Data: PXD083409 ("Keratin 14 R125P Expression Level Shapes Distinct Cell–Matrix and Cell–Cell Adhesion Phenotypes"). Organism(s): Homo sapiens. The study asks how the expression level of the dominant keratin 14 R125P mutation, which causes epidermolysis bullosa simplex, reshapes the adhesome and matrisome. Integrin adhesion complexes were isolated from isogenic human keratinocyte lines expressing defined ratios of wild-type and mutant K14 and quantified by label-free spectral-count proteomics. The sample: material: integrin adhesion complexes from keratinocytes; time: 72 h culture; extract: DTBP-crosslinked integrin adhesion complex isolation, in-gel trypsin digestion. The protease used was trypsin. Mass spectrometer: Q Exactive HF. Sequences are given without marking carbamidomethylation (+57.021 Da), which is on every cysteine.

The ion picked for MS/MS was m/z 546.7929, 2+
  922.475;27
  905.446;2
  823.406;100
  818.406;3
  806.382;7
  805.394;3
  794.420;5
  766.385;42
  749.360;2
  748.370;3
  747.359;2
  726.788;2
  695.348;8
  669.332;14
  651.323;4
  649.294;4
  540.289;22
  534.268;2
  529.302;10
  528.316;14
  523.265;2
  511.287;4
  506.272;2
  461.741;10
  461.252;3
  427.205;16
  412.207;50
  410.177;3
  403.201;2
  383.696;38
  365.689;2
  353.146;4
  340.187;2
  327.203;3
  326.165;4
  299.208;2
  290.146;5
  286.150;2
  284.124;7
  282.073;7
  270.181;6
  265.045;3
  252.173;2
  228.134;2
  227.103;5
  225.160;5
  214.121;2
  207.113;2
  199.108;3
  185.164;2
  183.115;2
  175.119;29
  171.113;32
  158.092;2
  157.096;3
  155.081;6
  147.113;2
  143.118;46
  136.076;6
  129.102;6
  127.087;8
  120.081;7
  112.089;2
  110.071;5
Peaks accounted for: y1 = 175.119 | y2 = 290.146 | y3 = 427.205 | y4 = 540.289 | y5 = 669.332 | y6 = 766.385 | y6++ = 383.696 | y7 = 823.406 | y7++ = 412.207 | y8 = 922.475 | y8++ = 461.741 | b2 = 171.113 | b3 = 270.181 | b4 = 327.203 | y1-NH3 = 158.092 | y3-NH3 = 410.177 | y4-NH3 = 523.265 | y5-H2O = 651.323 | y5-H2O++ = 326.165 | y6-H2O = 748.370 | y6-NH3 = 749.360 | y7-H2O = 805.394 | y7-NH3 = 806.382 | y7-H2O++ = 403.201 | y8-NH3 = 905.446 | b3-H2O = 252.173 | a2 = 143.118 | a4 = 299.208 | int. GP-CO = 127.087 | int. VG-CO = 129.102 | int. GP = 155.081 | int. VG = 157.096 | int. PE-CO = 199.108 | int. PE = 227.103 | int. GPE = 284.124 | int. PEL = 340.187 | imm. H = 110.071 | imm. R-NH3 = 112.089
Peptide candidates:
* GLVGPELHDR	very high, 99%
Modified residues: none
Monoisotopic mass: 1091.5724 Da
Taxon: Homo sapiens
Precursor neutral mass: 1091.571 Da